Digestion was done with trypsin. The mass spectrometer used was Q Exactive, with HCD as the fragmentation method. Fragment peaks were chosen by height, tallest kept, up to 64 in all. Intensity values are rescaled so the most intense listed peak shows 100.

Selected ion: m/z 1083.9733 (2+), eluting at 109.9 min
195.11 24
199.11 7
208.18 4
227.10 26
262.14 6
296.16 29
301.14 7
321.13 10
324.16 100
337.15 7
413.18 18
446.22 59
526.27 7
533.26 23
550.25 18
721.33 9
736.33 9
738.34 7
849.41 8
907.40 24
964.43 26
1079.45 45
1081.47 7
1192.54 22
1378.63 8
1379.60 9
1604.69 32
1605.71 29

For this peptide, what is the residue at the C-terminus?
Lysine, written K.

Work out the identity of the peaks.
y2 +DK at 262.14 | y4 +PS at 446.22 | y5 +S at 533.26 | y7 +ST at 721.33 | y9 +GE at 907.40 | y11 +GD at 1079.45 | y12 +I at 1192.54 | y13 +W at 1378.63 | y15 +PE at 1604.69 | y18++ +PPE at 964.43 | b3 +[Gln->pyro-Glu]-QQP at 337.15 | PP internal at 195.11 | PE-CO internal at 199.11 | PE internal at 227.10 | PPE internal at 324.16 | PEW internal at 413.18 | PEWI internal at 526.27 | PPEPE internal at 550.25 | PPEPEW internal at 736.33

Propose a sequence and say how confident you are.
[Gln->pyro-Glu]-QQPPEPEWIGDGESTSPSDK, high, 99%

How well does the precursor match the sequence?
m/z (calc) = 1083.9767; error = -3.2 ppm.